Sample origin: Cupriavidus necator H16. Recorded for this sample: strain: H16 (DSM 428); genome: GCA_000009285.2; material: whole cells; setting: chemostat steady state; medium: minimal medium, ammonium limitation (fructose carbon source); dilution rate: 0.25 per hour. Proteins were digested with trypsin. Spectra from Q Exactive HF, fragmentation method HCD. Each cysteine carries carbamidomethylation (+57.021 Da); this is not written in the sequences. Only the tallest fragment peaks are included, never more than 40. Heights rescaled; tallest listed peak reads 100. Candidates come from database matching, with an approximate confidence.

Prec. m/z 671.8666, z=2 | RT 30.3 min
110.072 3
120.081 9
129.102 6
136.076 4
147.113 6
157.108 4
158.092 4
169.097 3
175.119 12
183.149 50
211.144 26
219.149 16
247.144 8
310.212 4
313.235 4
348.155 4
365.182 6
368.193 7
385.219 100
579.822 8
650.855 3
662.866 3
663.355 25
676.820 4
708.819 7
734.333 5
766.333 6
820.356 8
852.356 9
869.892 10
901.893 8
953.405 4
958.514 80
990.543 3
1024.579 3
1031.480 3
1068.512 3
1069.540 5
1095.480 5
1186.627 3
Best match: RIDPIGTCVGVR
Reliability: fairly confident
Chemical formula: C56H99N19O17S
Protein: Transcription termination/antitermination protein NusA (nusA, Q0K9B8)
Residues: 246-257
Observed mass: 1341.719 Da
Residues whose order the peaks leave open: I2-D3, P4-G10
Assignments:
110.072 3 none
120.081 9 none
129.102 6 none
136.076 4 none
147.113 6 none
157.108 4 y1-H2O
158.092 4 y1-NH3
169.097 3 none
175.119 12 y1
183.149 50 PI-CO internal
211.144 26 PI internal
219.149 16 none
247.144 8 none
310.212 4 none
313.235 4 none
348.155 4 none
365.182 6 none
368.193 7 b3-NH3
385.219 100 b3
579.822 8 none
650.855 3 none
662.866 3 p-H2O²⁺
663.355 25 p-NH3²⁺
676.820 4 none
708.819 7 none
734.333 5 none
766.333 6 none
820.356 8 none
852.356 9 none
869.892 10 none
901.893 8 none
953.405 4 none
958.514 80 y9
990.543 3 none
1024.579 3 none
1031.480 3 none
1068.512 3 none
1069.540 5 b10
1095.480 5 none
1186.627 3 y11